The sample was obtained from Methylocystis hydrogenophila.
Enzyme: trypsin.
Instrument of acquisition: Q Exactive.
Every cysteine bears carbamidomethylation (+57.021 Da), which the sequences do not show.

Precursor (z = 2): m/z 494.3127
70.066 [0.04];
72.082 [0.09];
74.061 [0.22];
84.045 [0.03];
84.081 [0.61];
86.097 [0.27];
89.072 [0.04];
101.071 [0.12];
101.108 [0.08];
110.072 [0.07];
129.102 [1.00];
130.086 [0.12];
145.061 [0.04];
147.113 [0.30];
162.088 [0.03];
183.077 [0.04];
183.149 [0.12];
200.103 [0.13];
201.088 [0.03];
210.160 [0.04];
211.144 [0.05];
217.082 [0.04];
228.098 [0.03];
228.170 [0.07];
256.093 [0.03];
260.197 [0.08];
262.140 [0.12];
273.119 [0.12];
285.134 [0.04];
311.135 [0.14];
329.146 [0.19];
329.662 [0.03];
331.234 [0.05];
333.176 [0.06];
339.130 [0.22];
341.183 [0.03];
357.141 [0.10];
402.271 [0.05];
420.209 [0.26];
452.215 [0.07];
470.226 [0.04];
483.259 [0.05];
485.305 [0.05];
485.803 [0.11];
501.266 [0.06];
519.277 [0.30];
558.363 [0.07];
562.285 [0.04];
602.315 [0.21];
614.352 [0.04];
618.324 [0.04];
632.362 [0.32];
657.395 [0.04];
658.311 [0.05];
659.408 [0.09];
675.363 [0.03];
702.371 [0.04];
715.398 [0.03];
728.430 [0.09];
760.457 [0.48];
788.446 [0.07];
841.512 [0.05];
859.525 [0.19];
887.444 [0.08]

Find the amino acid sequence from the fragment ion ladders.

The precursor has m/z 494.3127 and charge 2+, which gives a neutral mass of 986.611 Da.

Start at 19.018 (water plus a proton) and follow the y series from the C-terminus:
y1 147.113: +128.095 = K
y2 260.197: +113.084 = L/I
y3 331.234: +71.037 = A
y4 402.271: +71.037 = A
y? 558.363: +156.092 = a gap that fits R, or G + V (order open)
y? 659.408: +101.045 = T
y? 760.457: +101.049 = T
y? 859.525: +99.068 = V
What is left from the last y ion to MH+: 128.09 = K

Take a proton (1.007) as the start and read the b series from the N-terminus:
b2 228.170: +227.163 = a gap that fits K + V (order open)
b? 657.395: +429.225 = a gap, left open
b? 728.430: +71.035 = A
b? 841.512: +113.082 = L/I
From the last b ion to the whole peptide (MH+ - H2O): 128.10 = K

Result: KVTT<gap 156.092>AALK, incomplete where a mass is shown. L is written for L/I.

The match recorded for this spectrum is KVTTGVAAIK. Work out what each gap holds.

156.092 Da is GV, whose residues add up to 156.090.
Calculated mass 986.612 Da; observed 986.611 Da.

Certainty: 0.99
Matched peaks: y1 = 147.113, y2 = 260.197, y3 = 331.234, y4 = 402.271, y6 = 558.363, y7 = 659.408, y8 = 760.457, y9 = 859.525, b2 = 228.170, b7 = 657.395, b8 = 728.430, b9 = 841.512, y1-H2O = 129.102, y1-NH3 = 130.086, b2-H2O = 210.160, b2-NH3 = 211.144, a1 = 101.108, p-H2O²⁺ = 485.305, p-NH3²⁺ = 485.803, immonium V = 72.082, immonium T = 74.061, immonium K-NH3 = 84.081, immonium L/I = 86.097